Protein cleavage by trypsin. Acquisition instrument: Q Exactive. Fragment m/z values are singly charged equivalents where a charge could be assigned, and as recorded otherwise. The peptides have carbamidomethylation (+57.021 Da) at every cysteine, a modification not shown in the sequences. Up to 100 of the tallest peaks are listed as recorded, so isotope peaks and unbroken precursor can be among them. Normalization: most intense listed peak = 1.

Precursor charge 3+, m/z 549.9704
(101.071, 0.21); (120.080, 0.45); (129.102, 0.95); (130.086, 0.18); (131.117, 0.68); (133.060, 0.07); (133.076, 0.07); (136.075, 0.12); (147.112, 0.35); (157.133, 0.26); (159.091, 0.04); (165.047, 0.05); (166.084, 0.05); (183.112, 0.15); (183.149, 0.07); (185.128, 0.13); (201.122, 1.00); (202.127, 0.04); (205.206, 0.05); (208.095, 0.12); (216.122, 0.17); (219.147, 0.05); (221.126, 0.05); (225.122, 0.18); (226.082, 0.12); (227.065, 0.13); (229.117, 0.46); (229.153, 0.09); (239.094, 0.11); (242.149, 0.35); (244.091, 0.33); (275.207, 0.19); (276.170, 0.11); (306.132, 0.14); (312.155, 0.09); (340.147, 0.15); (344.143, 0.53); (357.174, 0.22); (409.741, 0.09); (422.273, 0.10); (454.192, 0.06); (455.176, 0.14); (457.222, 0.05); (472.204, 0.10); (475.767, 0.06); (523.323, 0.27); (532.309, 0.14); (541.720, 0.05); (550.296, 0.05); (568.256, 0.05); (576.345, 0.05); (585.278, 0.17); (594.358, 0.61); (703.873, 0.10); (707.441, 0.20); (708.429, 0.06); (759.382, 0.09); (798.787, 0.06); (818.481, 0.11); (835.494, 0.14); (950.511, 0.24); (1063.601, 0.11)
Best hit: LQDLDIDQLATFKK 0.99
Modifications: none; Calculated mass: 1646.8879 Da; Precursor mass error: +0.9 ppm; Backbone bonds with an ion: 11 of 13
Peak identities: y1-H2O+ = 129.10 | y5+ = 594.36 | int. DLD = 344.14 | imm F = 120.08 | b2+ = 242.15 | y1+ = 147.11 | y4+ = 523.32 | y8+ = 950.51 | b3+ = 357.17 | imm Q = 101.07 | y6+ = 707.44 | y2+ = 275.21 | b2-NH3+ = 225.12 | y1-NH3+ = 130.09 | b5+ = 585.28 | b3-NH3+ = 340.15 | y9++ = 532.31 | y7+ = 835.49 | y9+ = 1063.60 | y7-NH3+ = 818.48 | y12++ = 703.87 | int. QDLD = 472.20 | y3+ = 422.27 | y7-NH3++ = 409.74 | y13-NH3++ = 759.38 | y8++ = 475.77 | b5-NH3+ = 568.26 | y5-H2O+ = 576.35